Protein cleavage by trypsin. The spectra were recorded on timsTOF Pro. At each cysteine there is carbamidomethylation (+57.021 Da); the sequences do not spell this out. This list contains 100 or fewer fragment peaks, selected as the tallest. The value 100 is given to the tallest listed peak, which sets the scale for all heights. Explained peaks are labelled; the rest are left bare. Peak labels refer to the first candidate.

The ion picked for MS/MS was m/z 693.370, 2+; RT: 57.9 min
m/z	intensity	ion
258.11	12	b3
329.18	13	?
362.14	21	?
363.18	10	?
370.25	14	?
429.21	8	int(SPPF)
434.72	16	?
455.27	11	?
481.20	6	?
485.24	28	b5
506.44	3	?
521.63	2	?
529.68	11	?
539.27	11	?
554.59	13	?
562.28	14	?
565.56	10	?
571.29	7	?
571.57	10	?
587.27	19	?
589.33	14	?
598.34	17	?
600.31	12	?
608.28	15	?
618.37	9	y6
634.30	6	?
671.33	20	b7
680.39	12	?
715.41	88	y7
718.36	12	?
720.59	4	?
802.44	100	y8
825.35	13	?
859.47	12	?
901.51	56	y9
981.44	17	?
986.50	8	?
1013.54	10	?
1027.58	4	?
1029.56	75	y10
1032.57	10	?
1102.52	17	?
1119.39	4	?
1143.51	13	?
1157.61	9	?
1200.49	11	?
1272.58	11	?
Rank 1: GEAVQVSPPFLGGK
Confidence: probable
Alternatives: n/a
Modified residues: none | Formula: C63H100N16O19 | Theoretical neutral mass: 1384.7351 Da | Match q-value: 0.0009 | Neutral mass: 1384.725 Da